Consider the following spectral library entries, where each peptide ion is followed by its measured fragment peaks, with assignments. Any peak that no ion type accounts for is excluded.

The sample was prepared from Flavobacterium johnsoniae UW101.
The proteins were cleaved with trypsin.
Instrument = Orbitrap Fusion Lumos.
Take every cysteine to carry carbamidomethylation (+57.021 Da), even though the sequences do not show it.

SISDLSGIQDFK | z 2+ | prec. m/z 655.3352
mass: 120.080; h: 3; ann: imm F
mass: 129.102; h: 3; ann: y1-18
mass: 130.086; h: 2; ann: y1-17
mass: 147.113; h: 5; ann: y1
mass: 171.113; h: 2; ann: internal GI
mass: 173.128; h: 100; ann: a2
mass: 175.071; h: 1; ann: internal SD-28
mass: 201.123; h: 27; ann: b2
mass: 203.066; h: 3; ann: internal SD
mass: 244.093; h: 3; ann: internal QD
mass: 258.145; h: 1; ann: internal LSG
mass: 270.144; h: 1; ann: b3-18
mass: 276.171; h: 2; ann: y2-18
mass: 288.156; h: 3; ann: b3
mass: 294.181; h: 11; ann: y2
mass: 298.140; h: 2; ann: internal ISD-18
mass: 316.150; h: 4; ann: internal ISD
mass: 373.172; h: 2; ann: internal DLSG
mass: 385.172; h: 7; ann: b4-18
mass: 403.183; h: 7; ann: b4
mass: 409.208; h: 8; ann: y3
mass: 414.198; h: 1; ann: internal GIQD
mass: 488.274; h: 1; ann: a5
mass: 498.257; h: 1; ann: b5-18
mass: 516.266; h: 1; ann: b5
mass: 519.256; h: 4; ann: y4-18
mass: 520.241; h: 5; ann: y4-17
mass: 537.267; h: 13; ann: y4
mass: 555.276; h: 2; ann: y10^2
mass: 650.350; h: 4; ann: y5
mass: 707.372; h: 18; ann: y6
mass: 794.404; h: 37; ann: y7
mass: 907.488; h: 12; ann: y8
mass: 1022.516; h: 12; ann: y9
mass: 1091.540; h: 4; ann: y10-18
mass: 1109.545; h: 54; ann: y10
Estimated probability: 0.99